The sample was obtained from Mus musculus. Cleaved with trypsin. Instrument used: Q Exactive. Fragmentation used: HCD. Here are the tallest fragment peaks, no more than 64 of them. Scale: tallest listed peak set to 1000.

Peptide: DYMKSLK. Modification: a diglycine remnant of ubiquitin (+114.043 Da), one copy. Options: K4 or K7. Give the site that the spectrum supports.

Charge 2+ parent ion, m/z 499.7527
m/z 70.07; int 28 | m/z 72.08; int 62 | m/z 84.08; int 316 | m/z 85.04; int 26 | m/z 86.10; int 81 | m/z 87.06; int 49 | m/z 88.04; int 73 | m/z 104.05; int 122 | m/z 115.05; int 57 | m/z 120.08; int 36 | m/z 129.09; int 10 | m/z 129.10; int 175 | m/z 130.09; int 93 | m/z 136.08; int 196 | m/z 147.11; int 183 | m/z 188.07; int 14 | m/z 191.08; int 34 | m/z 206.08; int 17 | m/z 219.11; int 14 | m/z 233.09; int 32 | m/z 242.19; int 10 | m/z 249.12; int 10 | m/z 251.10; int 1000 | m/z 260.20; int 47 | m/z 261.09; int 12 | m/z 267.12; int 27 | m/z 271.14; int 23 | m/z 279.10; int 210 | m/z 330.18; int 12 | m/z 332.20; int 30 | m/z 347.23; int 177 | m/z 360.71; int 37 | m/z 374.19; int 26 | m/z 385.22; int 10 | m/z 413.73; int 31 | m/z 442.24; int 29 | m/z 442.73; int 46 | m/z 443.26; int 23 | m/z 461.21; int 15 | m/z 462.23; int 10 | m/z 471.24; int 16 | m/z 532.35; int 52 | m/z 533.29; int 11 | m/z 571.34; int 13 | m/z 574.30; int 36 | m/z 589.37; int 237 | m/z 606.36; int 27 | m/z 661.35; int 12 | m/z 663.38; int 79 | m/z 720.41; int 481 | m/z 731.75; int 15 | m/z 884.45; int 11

Ion(s) y1 at 147.11, y2 at 260.20 and y3 at 347.23: match for K4, no match for K7. The site is K4: DYMK[GG]SLK.

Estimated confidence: 99%
Identified fragments: {"a2": 251.10, "y5": 720.41, "Imm-K-17": 84.08, "y4": 589.37, "b2": 279.10, "Imm-Y": 136.08, "y1": 147.11, "y3": 347.23, "y1-18": 129.10, "Imm-M": 104.05, "y1-17": 130.09, "Imm-L/I": 86.10, "a1": 88.04, "y2": 260.20, "y5^2": 360.71, "MK[GG]SL internal": 574.30, "y6^2": 442.24, "MK[GG] internal": 374.19, "K[GG]SL internal": 443.26, "MK[GG]S internal": 461.21, "b2-18": 261.09, "K[GG]S internal": 330.18, "y2-18": 242.19}